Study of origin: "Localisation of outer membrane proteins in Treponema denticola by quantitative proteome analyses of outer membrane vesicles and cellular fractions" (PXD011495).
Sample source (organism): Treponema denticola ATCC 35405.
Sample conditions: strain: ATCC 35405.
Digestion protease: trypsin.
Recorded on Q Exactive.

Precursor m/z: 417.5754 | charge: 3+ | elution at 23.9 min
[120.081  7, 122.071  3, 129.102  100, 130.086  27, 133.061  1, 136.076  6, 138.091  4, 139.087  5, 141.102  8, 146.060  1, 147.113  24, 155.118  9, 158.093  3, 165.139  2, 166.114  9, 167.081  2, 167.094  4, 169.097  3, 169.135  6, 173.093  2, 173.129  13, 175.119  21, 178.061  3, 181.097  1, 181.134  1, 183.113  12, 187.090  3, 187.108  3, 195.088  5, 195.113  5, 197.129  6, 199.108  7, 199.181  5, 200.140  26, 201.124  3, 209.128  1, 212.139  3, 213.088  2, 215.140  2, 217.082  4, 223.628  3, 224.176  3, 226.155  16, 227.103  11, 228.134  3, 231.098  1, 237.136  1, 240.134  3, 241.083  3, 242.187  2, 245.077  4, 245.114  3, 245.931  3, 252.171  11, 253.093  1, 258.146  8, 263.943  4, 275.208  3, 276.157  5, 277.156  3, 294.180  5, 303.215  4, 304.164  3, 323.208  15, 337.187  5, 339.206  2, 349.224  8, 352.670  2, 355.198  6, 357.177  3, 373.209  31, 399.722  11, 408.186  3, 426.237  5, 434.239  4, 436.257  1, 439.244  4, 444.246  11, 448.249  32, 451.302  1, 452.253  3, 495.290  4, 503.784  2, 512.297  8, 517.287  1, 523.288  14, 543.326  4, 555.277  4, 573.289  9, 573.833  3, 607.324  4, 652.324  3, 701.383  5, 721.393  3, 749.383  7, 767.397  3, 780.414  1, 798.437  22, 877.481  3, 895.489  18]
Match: NLKPPKEAPEK
Estimated probability: 99%
Modifications: none | Chemical formula: C56H95N15O17 | Calculated monoisotopic mass: 1249.7030 Da | Precursor error: +1.1 ppm | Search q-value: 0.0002 | Protein match: Serine protease (TDE_1728, Q73LY4) | Position in protein: 581-591 | Protein's organism: Treponema denticola | Order not shown by the fragments: N1-L2
Assignments:
129.102  y1-18
130.086  y1-17
147.113  y1
187.108  y3^2+
200.140  a2
228.134  b2
258.146  y2-18
276.157  y2
323.208  int. KPP
339.206  b3-17
355.198  y3-18
373.209  y3
399.722  y7^2+
426.237  y4-18
436.257  b4-17
439.244  y8-18^2+
444.246  y4
448.249  y8^2+
451.302  int. KPPK
452.253  int. PPKE
503.784  y9-17^2+
512.297  y9^2+
523.288  int. PPKEA
555.277  y5-18
573.289  y5
701.383  y6
798.437  y7
877.481  y8-18
895.489  y8